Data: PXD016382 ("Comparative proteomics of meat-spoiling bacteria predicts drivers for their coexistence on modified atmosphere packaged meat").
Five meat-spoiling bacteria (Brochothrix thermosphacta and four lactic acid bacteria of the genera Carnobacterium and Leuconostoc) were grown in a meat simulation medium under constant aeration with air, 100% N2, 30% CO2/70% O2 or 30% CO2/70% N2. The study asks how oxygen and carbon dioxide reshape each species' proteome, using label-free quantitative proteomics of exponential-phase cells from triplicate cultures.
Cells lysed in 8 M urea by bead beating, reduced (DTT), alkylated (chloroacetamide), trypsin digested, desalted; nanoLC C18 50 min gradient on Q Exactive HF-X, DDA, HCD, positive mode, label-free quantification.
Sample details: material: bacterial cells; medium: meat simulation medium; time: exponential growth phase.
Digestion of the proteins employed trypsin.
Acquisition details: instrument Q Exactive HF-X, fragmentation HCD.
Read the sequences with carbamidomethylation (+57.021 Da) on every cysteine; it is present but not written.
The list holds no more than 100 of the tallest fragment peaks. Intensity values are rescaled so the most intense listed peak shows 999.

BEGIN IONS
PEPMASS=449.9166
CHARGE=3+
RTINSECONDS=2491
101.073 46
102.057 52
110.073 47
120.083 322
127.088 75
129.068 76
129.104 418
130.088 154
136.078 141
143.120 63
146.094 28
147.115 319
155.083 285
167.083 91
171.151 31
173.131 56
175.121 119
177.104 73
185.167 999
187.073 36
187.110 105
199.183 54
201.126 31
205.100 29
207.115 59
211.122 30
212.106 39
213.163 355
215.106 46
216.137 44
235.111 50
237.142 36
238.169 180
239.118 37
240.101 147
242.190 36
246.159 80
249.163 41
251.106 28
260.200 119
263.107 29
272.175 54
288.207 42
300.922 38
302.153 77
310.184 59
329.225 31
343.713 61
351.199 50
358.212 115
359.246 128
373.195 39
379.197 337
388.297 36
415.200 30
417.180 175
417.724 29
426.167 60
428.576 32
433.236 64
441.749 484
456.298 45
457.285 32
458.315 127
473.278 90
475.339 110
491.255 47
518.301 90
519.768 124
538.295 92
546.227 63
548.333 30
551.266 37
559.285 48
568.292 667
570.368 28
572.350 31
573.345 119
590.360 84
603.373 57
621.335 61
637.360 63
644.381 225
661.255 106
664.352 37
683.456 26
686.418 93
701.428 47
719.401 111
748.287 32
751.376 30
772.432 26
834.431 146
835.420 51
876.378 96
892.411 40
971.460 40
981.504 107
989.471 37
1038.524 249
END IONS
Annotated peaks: 147.115: y1 +K | 260.200: y2 +I | 388.297: y3 +K | 238.169: y4++ +S | 590.360: y5 +D | 719.401: y6 +E | 834.431: y7 +D | 417.724: y7++ | 981.504: y8 +F | 491.255: y8++ | 1038.524: y9 +G | 519.768: y9++ | 568.292: y10++ +P | 379.197: y10+++ | 213.163: b2 +VL | 129.104: y1-H2O | 130.088: y1-NH3 | 242.190: y2-H2O | 572.350: y5-H2O | 351.199: y6-H2O++ | 559.285: y10-H2O++ | 185.167: a2 | 302.153: int(PGF) | 329.225: int(SKI) | 417.180: int(PGFD) | 546.227: int(PGFDE) | 661.255: int(PGFDED) | 102.057: immonium E | 120.083: immonium F
Top hit: VLPGFDEDSKIK, 99%
Precursor error: +14.7 ppm
Bonds covered: 10 of 11
Species: Carnobacterium maltaromaticum
Neutral mass: 1346.728 Da
Order not shown by the fragments: V1-L2